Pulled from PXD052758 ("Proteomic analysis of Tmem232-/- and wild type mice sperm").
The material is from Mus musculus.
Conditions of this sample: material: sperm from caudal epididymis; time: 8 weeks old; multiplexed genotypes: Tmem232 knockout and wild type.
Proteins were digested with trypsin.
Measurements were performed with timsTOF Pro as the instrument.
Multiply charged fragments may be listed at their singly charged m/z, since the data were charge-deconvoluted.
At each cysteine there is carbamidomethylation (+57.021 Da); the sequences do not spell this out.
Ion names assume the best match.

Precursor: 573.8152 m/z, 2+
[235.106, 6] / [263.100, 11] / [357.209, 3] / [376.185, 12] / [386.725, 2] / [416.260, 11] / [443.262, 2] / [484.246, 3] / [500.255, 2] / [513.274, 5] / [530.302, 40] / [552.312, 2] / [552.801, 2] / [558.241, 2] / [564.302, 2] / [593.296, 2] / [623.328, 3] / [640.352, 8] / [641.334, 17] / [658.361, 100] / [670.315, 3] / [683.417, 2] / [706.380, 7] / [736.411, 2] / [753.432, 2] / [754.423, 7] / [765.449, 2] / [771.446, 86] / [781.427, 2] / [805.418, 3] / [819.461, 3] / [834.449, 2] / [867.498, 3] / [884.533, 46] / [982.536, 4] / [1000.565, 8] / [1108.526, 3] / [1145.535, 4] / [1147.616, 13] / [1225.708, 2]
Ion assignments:
mz,ion
416.260,y3
530.302,y4
658.361,y5
771.446,y6
884.533,y7
263.100,b2
376.185,b3
513.274,y4-NH3
641.334,y5-NH3
754.423,y6-NH3
867.498,y7-NH3
982.536,y8-NH3
235.106,a2
484.246,int. LQNQ
Candidate: FDLLQNQLR 99%
Modifications: none; Monoisotopic mass: 1145.6193 Da; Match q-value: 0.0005; Protein: F-actin-capping protein subunit alpha-3 (Capza3, P70190); Location: 94-102; Species: Mus musculus; Residues the ladder does not order: F1-D2, Q7-R9